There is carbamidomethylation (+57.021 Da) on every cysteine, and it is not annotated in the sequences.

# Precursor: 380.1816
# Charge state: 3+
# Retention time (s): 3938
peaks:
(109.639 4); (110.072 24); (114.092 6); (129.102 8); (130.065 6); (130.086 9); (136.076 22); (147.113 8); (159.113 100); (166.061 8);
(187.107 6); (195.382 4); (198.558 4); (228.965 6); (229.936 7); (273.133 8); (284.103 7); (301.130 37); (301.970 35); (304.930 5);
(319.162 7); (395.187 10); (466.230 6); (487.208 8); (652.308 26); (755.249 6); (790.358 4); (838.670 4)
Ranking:
- SVYHWFGDK	0.99
Mods: none | Elemental formula: C55H71N13O14 | Calculated monoisotopic mass: 1137.5243 Da | Error: -1.2 ppm | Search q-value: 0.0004
Marked peaks:
imm. H	110.072
y1-H2O	129.102
y1-NH3	130.086
imm. Y	136.076
y1	147.113
a2	159.113
b2	187.107
internal-YH-CO	273.133
internal-YH	301.130
y3	319.162
y6(2+)	395.187
y4	466.230
internal-YHW	487.208
y5	652.308

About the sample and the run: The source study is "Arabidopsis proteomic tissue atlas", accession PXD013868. Material from Arabidopsis thaliana was analysed. Experimental condition: strain: Columbia-0; genotype: wild type. Digestion enzyme: trypsin. Mass spectrometer: Q Exactive HF. Fragmentation method: HCD.